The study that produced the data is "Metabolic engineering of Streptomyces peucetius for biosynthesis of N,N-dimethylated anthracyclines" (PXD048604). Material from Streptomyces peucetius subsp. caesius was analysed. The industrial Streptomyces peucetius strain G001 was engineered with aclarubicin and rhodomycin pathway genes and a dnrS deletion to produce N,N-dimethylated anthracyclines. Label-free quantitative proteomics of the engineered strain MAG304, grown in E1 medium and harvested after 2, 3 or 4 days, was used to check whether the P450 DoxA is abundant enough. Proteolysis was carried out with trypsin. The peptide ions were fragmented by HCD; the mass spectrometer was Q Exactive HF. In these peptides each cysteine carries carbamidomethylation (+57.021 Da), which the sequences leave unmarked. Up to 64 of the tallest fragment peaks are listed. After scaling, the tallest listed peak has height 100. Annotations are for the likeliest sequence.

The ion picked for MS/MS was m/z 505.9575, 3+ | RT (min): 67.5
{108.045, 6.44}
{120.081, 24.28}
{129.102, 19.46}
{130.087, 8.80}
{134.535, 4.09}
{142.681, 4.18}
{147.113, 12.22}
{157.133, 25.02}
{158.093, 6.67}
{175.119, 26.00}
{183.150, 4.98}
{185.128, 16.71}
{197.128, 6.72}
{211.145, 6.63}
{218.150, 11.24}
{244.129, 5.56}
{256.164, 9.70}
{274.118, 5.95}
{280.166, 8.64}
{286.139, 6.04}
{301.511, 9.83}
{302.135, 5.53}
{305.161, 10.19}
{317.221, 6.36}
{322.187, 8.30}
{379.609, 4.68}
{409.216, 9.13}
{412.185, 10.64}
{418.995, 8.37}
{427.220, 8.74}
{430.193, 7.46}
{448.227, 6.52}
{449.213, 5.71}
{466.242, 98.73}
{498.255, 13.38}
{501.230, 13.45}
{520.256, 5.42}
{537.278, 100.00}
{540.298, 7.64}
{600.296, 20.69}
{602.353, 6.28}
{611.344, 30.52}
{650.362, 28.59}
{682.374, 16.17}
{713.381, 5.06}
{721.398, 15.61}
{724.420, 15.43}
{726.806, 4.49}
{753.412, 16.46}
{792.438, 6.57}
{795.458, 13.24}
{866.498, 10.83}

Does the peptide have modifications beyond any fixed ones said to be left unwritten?
None to report.

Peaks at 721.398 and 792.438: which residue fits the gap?
The distance between the peaks is 71.040, which fits the residue mass of alanine (A), 71.037.

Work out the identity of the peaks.
175.119 y1, 322.187 y2, 409.216 y3, 466.242 y4, 537.278 y5, 650.362 y6, 721.398 y7, 792.438 y8, 211.145 b2, 540.298 b5, 611.344 b6, 724.420 b7, 795.458 b8, 866.498 b9, 158.093 y1-NH3, 305.161 y2-NH3, 448.227 y4-H2O, 449.213 y4-NH3, 520.256 y5-NH3, 183.150 a2, 157.133 int. AL-CO, 185.128 int. AL, 197.128 int. PV, 256.164 int. ALA, 302.135 int. TEA, 427.220 int. PVTE, 498.255 int. PVTEA, 120.081 Imm-F

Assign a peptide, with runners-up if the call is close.
LPVTEALAALAGSFR, probability 0.99

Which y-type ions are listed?
y1, y2, y3, y4, y5, y6, y7 and y8.